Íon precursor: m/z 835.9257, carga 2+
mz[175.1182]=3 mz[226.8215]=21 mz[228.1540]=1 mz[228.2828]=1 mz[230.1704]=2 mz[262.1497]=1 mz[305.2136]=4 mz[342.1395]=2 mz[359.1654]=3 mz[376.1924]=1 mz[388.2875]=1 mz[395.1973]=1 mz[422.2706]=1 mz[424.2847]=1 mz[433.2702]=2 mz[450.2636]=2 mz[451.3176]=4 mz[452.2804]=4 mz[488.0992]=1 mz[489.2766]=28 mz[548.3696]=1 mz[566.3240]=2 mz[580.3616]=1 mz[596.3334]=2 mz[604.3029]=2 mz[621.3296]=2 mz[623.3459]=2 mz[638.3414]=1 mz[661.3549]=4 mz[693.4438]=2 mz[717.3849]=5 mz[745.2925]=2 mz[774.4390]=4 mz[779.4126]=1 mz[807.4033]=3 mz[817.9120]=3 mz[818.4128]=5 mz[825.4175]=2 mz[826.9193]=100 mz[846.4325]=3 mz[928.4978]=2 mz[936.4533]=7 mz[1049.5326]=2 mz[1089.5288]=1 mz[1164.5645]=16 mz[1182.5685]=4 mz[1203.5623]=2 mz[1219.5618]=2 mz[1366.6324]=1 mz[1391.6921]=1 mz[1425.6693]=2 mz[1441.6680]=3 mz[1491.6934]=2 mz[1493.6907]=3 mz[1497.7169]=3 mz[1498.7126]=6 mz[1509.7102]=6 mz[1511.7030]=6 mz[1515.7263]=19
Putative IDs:
- (+304.21)-FNGW(+15.99)ELDINSR (confidence 90%)
Mods: a TMTpro tag on the N-terminus and oxidation on W4
Error: -1.0 ppm
Precursor neutral mass: 1669.837 Da
Stretches of unproven order: none
Matched peaks:
826.9193 → precursor-H2O++
489.2766 → y4
1164.5645 → b7-H2O
936.4533 → b5-H2O
717.3849 → y6
1182.5685 → b7
305.2136 → tag ion
452.2804 → b1
175.1182 → y1
359.1654 → y3-NH3
846.4325 → y7
807.4033 → b4-H2O
1049.5326 → b6-H2O
623.3459 → b3
825.4175 → b4
1219.5618 → y10
566.3240 → b2
604.3029 → y5
262.1497 → y2
424.2847 → a1
1391.6921 → b9-H2O
376.1924 → y3

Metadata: The protease used was trypsin. Data were collected on Orbitrap Fusion Lumos.